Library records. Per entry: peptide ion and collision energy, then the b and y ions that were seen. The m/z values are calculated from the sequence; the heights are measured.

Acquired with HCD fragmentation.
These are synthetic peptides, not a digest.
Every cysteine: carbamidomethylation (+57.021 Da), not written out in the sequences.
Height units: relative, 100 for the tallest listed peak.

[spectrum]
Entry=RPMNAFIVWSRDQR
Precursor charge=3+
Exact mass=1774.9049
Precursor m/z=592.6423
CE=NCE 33
175.119 ... 9 = y1
303.178 ... 73 = y2
331.172 ... 1 = y5^2+
385.202 ... 3 = b3
415.721 ... 1 = b7^2+
418.204 ... 1 = y3
424.212 ... 1 = y6^2+
499.245 ... 1 = b4
530.288 ... 1 = y8^2+
570.282 ... 6 = b5
661.338 ... 1 = y5
679.861 ... 3 = b11^2+
696.363 ... 1 = y11^2+
717.350 ... 10 = b6
737.375 ... 100 = b12^2+
761.883 ... 1 = y12^2+
801.404 ... 4 = b13^2+
810.409 ... 19 = y13^2+
847.417 ... 2 = y6

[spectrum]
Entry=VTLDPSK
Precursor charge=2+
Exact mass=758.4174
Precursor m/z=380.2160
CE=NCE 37
147.113 ... 19 = y1
201.123 ... 7 = b2
234.145 ... 35 = y2
331.198 ... 100 = y3
446.225 ... 10 = y4
559.309 ... 4 = y5
660.356 ... 6 = y6

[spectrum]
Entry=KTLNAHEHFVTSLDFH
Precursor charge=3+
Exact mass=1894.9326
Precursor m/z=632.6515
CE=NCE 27
156.077 ... 100 = y1
230.150 ... 8 = b2
303.145 ... 79 = y2
397.711 ... 3 = b7^2+
418.172 ... 11 = y3
466.241 ... 41 = b8^2+
531.256 ... 17 = y4
539.775 ... 43 = b9^2+
551.769 ... 12 = y9^2+
589.309 ... 30 = b10^2+
616.291 ... 3 = y10^2+
618.288 ... 15 = y5
639.833 ... 9 = b11^2+
665.373 ... 9 = b6
683.349 ... 5 = b12^2+
684.820 ... 9 = y11^2+
719.336 ... 39 = y6
720.339 ... 18 = y12^2+
739.891 ... 5 = b13^2+
777.360 ... 17 = y13^2+
794.416 ... 15 = b7
797.405 ... 68 = b14^2+
818.404 ... 27 = y7
833.902 ... 31 = y14^2+
870.939 ... 13 = b15^2+
884.426 ... 60 = y15^2+
931.474 ... 8 = b8
965.473 ... 18 = y8
1078.543 ... 3 = b9
1102.532 ... 6 = y9
1177.611 ... 2 = b10

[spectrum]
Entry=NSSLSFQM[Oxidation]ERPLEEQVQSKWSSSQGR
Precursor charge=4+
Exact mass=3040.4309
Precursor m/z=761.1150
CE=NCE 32
175.119 ... 10 = y1
202.082 ... 75 = b2
232.140 ... 4 = y2
289.114 ... 8 = b3
360.199 ... 3 = y3
402.198 ... 3 = b4
417.214 ... 2 = y11^3+
447.231 ... 8 = y4
468.238 ... 12 = y8^2+
489.230 ... 4 = b5
511.754 ... 6 = y9^2+
534.263 ... 18 = y5
575.784 ... 10 = y10^2+
621.295 ... 59 = y6
625.318 ... 14 = y11^2+
668.008 ... 4 = y17^3+
689.347 ... 10 = y12^2+
711.022 ... 5 = y18^3+
753.868 ... 10 = y13^2+
760.034 ... 12 = y19^3+
802.720 ... 21 = y20^3+
807.374 ... 100 = y7
818.390 ... 6 = y14^2+
851.743 ... 30 = y21^3+
880.754 ... 75 = y22^3+
918.449 ... 30 = y23^3+
923.458 ... 12 = y16^2+
935.469 ... 20 = y8
947.459 ... 30 = y24^3+
976.470 ... 9 = y25^3+
1001.509 ... 8 = y17^2+
1010.476 ... 4 = b17^2+
1022.501 ... 38 = y9
1066.030 ... 2 = y18^2+
1139.548 ... 3 = y19^2+
1150.560 ... 30 = y10
1249.628 ... 6 = y11
1277.111 ... 3 = y21^2+
1320.627 ... 3 = y22^2+
1377.687 ... 4 = y12